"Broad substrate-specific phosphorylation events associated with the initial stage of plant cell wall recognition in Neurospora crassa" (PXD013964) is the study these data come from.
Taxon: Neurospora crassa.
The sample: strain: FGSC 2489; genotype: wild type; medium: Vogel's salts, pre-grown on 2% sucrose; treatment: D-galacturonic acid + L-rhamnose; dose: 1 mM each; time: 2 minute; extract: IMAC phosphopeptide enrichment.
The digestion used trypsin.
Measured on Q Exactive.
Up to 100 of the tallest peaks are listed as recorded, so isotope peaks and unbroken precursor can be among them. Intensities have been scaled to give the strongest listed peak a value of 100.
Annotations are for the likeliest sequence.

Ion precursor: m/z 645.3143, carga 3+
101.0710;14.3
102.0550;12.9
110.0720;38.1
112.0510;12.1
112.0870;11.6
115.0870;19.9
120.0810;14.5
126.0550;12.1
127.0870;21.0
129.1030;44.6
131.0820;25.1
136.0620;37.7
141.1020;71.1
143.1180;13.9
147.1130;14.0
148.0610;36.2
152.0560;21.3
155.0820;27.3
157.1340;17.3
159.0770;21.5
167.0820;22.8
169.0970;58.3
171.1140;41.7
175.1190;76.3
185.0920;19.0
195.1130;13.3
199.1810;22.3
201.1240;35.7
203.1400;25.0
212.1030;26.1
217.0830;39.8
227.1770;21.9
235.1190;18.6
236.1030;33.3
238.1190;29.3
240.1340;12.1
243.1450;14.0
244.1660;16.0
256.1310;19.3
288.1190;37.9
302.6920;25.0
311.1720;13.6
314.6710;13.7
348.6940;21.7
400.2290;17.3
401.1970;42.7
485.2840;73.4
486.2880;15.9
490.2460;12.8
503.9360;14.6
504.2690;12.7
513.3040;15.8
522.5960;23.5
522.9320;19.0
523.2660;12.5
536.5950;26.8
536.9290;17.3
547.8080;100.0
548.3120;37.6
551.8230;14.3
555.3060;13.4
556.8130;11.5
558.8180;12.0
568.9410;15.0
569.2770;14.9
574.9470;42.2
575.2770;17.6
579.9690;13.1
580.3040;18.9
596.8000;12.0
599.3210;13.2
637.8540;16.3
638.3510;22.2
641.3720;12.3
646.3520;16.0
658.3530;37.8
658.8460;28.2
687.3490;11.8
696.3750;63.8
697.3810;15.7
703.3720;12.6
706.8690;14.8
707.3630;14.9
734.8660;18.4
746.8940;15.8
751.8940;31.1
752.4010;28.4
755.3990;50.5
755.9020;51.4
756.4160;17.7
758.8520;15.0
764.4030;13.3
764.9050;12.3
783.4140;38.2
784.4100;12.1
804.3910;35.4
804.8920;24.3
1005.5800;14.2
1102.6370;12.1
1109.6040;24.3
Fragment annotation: 175.1190 -> y1 +R; 485.2840 -> y5; 243.1450 -> y5²⁺; 599.3210 -> y6 +N; 696.3750 -> y7 +P; 348.6940 -> y7²⁺; 783.4140 -> y8 +S; 1109.6040 -> y11 +PTK; 555.3060 -> y11²⁺; 804.3910 -> y15²⁺; 159.0770 -> b2 +AS; 256.1310 -> b3 +P; 658.3530 -> y13-H3PO4²⁺; 706.8690 -> y14-H3PO4²⁺; 755.3990 -> y15-H3PO4²⁺; 238.1190 -> b3-H2O; 131.0820 -> a2; 240.1340 -> int PAA; 311.1720 -> int PAAA; 110.0720 -> immonium H; 112.0870 -> immonium R-NH3; 486.2880 -> y5 iso1; 697.3810 -> y7 iso1; 755.9020 -> y15-H3PO4²⁺ iso1; 804.8920 -> y15²⁺ iso1
Likeliest peptide: ASPAPPHS(+79.97)PTKSPNPAAAR
ID confidence: 99%
Lower-ranked matches: none
Chemical formula: C80H129N26O28P
Precursor error: +0.2 ppm
Matched intensity: 31%
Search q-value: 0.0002
Organism: Neurospora crassa